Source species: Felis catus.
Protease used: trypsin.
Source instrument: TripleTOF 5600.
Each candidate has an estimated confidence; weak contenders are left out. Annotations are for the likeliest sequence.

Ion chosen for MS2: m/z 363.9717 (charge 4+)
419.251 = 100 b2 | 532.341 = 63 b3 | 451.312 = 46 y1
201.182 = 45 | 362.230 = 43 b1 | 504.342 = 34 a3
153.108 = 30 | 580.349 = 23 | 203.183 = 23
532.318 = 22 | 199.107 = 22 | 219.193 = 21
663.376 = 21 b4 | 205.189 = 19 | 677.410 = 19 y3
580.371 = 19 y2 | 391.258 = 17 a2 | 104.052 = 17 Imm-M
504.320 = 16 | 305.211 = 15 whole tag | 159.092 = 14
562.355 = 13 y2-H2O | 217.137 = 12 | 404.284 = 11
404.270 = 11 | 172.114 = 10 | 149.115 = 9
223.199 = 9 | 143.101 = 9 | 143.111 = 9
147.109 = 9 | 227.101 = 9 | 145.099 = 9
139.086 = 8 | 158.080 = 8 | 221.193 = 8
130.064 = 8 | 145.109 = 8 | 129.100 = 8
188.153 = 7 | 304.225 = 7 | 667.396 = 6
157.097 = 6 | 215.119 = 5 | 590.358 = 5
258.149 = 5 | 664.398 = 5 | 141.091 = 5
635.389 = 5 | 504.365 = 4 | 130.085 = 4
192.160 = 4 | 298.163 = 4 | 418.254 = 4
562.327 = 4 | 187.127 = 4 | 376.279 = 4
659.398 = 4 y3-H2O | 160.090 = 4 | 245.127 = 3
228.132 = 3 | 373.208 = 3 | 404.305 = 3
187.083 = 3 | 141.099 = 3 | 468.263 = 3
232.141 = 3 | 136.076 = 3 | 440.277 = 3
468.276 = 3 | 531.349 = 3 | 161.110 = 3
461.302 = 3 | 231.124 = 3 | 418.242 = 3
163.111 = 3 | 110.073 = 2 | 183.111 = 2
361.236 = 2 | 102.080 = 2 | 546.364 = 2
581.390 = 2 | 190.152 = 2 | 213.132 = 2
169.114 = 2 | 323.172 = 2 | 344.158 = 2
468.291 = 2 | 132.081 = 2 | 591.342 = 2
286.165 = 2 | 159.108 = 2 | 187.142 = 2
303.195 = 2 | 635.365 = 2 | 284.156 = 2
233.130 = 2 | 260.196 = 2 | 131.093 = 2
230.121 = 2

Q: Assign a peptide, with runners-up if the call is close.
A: [iTRAQ8plex]-GGIMLPEK[iTRAQ8plex] 99%

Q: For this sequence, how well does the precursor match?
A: The deviation from the calculated m/z of 363.9731 is -3.7 ppm.

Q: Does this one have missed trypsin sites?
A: No missed sites.

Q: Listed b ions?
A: b1, b2, b3 and b4.

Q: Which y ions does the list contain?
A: y1, y2 and y3.